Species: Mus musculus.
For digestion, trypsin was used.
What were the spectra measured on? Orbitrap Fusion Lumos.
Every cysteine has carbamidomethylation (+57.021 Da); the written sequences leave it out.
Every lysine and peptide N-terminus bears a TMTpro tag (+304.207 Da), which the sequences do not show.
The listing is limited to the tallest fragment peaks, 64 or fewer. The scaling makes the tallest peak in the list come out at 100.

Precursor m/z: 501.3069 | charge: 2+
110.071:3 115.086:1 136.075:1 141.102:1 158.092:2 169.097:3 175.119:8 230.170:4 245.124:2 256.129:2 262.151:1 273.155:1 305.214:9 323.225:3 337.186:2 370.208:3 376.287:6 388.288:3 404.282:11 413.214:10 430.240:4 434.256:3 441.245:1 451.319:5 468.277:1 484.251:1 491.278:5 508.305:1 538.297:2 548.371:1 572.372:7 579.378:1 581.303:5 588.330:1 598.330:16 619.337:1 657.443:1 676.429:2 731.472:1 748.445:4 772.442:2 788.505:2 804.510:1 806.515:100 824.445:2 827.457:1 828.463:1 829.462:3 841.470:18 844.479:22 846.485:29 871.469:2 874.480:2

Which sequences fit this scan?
{"VPAPASR": 0.90}

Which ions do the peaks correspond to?
y1-NH3 = 158.092, y1 = 175.119, y2-NH3 = 245.124, PAS internal = 256.129, y2 = 262.151, tag ion = 305.214, PAPA internal = 337.186, a1 = 376.287, b1 = 404.282, y4-NH3 = 413.214, y4 = 430.240, y5-NH3 = 484.251, b3 = 572.372, y6-NH3 = 581.303, y6 = 598.330

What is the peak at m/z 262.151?
m/z 262.151 is labelled y2, which refers to the last 2 residues (SR), charge 1+.

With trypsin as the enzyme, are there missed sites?
It has none.

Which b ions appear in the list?
b1 and b3.